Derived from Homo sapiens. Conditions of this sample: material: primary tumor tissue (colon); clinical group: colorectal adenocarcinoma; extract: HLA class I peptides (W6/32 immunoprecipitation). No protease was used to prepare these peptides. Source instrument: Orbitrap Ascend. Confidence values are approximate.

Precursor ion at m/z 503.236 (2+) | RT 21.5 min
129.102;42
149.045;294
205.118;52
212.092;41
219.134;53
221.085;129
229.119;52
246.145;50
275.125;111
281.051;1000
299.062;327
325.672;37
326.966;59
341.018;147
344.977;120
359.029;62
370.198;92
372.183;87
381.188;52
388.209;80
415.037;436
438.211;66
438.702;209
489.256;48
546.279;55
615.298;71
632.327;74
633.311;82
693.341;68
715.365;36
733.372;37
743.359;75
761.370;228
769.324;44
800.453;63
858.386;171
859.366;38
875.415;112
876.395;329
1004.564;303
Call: YQHSPSSTV [tentative]
Measured neutral mass: 1004.457 Da
Fragment annotation: 219.134 y2 +TV, 769.324 b7-H2O
Likely interfering peptide: HHITGSQNI (2+), giving 246.145 y2, 275.125 b2, 388.209 b3, 489.256 b4, 546.279 b5, 633.311 b6, 761.370 b7, 875.415 b8